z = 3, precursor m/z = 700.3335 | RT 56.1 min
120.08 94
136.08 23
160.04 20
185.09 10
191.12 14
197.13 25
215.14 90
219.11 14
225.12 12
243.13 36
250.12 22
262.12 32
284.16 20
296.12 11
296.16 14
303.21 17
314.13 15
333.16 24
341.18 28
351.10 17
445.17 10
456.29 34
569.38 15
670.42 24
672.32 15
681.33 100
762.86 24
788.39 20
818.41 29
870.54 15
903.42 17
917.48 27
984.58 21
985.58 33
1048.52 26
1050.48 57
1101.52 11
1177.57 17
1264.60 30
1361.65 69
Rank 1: ELAFNYPSEMVN[Ammonia-loss]GVFDRK - likely, 70%
Measured neutral mass: 2097.979 Da
Assignments:
120.08 94 imm F
136.08 23 imm Y
160.04 20 n/a
185.09 10 internal PS
191.12 14 internal AF-CO
197.13 25 n/a
215.14 90 a2
219.11 14 internal AF
225.12 12 b2-H2O
243.13 36 b2
250.12 22 n/a
262.12 32 internal FN
284.16 20 n/a
296.12 11 internal PSE-H2O
296.16 14 b3-H2O
303.21 17 y2
314.13 15 internal PSE
333.16 24 internal AFN
341.18 28 n/a
351.10 17 n/a
445.17 10 internal PSEM
456.29 34 n/a
569.38 15 n/a
670.42 24 n/a
672.32 15 y12-H2O++
681.33 100 y12++
762.86 24 y13++
788.39 20 n/a
818.41 29 y7
870.54 15 n/a
903.42 17 n/a
917.48 27 y8
984.58 21 n/a
985.58 33 n/a
1048.52 26 y9
1050.48 57 n/a
1101.52 11 n/a
1177.57 17 y10
1264.60 30 y11
1361.65 69 y12

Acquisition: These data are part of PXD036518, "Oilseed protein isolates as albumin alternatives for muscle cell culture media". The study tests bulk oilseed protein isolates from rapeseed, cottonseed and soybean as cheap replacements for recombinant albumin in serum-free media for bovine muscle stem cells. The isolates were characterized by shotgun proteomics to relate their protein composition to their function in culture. Conditions of this sample: organism: Glycine max; material: soybean protein isolate; extract: alkaline extraction, acid precipitation, soluble at pH 7.2, ultrafiltration 3 kDa. The peptides come from proteins digested with trypsin. Run on Orbitrap Exploris 480, fragmented with HCD.